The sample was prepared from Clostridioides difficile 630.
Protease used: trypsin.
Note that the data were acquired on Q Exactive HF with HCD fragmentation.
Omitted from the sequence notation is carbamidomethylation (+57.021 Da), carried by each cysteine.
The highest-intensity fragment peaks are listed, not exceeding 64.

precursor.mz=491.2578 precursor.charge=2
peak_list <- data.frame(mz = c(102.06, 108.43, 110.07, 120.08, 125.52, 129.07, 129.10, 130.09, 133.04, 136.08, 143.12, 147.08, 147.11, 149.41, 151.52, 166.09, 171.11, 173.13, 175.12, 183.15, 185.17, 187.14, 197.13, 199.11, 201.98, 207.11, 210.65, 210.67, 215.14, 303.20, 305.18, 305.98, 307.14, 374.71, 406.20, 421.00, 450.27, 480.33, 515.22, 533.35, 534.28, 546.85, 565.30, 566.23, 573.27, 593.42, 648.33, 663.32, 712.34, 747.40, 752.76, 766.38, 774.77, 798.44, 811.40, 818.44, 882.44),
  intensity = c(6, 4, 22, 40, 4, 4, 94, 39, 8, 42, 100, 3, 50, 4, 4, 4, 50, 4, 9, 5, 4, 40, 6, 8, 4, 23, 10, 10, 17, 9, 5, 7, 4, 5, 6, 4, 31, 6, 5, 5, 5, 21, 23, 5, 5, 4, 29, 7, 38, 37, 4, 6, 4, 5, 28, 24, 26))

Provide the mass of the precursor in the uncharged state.
980.501 Da, from (m/z − 1.00728) × 2.

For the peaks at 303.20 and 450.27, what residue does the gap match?
Spacing 147.07 -> phenylalanine (F), residue mass 147.07.

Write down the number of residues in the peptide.
Residue count: 9.

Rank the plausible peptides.
VAVM(ox)DFGVK
Reliability: 99%

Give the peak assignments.
m/z 120.08: imm F
m/z 129.10: y1-H2O
m/z 130.09: y1-NH3
m/z 143.12: a2
m/z 147.11: y1
m/z 171.11: b2
m/z 303.20: y3
m/z 406.20: y7^2+
m/z 450.27: y4
m/z 565.30: y5
m/z 648.33: y6-CH4SO
m/z 712.34: y6
m/z 747.40: y7-CH4SO
m/z 811.40: y7
m/z 818.44: y8-CH4SO
m/z 882.44: y8

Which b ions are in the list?
b2.

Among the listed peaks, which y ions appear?
y1, y3, y4, y5, y6, y7 and y8.

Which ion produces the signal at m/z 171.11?
The identity of the m/z 171.11 peak is b2: the first 2 residues (VA), charge 1+.

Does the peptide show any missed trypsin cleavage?
The peptide contains none.